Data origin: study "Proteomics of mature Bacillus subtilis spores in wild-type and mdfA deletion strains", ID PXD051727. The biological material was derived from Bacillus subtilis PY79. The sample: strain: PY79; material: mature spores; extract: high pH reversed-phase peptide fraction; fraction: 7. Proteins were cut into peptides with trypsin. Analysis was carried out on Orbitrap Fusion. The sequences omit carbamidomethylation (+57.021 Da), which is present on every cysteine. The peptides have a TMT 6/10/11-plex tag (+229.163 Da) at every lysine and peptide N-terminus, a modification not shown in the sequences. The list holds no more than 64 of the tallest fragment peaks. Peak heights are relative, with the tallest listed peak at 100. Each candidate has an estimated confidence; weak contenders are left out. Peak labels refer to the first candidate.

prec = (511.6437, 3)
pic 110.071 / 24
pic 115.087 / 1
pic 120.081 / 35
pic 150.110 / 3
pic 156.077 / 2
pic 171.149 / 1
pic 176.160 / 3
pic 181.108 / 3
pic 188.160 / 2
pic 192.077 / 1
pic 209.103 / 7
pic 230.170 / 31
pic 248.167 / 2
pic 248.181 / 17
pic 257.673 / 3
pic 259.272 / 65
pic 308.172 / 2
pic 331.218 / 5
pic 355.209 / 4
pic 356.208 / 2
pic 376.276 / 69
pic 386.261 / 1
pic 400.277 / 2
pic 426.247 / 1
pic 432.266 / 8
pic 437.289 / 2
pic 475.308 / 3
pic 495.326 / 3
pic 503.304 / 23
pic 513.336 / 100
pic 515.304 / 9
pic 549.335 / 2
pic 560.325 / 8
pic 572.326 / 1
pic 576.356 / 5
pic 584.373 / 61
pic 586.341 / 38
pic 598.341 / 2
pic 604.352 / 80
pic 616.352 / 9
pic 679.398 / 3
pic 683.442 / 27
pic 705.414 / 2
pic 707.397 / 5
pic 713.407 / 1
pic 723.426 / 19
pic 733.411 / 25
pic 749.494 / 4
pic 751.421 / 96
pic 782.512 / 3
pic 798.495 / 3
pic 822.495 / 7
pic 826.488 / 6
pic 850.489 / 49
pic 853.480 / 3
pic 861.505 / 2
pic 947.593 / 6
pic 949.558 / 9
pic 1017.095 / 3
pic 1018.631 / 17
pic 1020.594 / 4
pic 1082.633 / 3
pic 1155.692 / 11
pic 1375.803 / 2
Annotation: {"376.276": "y1", "513.336": "y2", "584.373": "y3", "683.442": "y4", "782.512": "y5", "331.218": "b1", "432.266": "b2", "503.304": "b3", "604.352": "b4", "751.421": "b5", "850.489": "b6", "949.558": "b7", "1020.594": "b8", "495.326": "y2-18", "586.341": "b4-18", "733.411": "b5-18", "475.308": "a3", "576.356": "a4", "723.426": "a5", "822.495": "a6", "181.108": "int AH-28", "209.103": "int AH", "308.172": "int VAH", "110.071": "imm(H)", "120.081": "imm(F)", "230.170": "whole tag"}
Peptide: TTATFVVAHK - confident
Mass error: -2.3 ppm
Intensity explained: 77%
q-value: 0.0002
Source protein: Spore germination protein KC (gerKC, P49941)
Species: Bacillus subtilis
Neutral mass: 1531.909 Da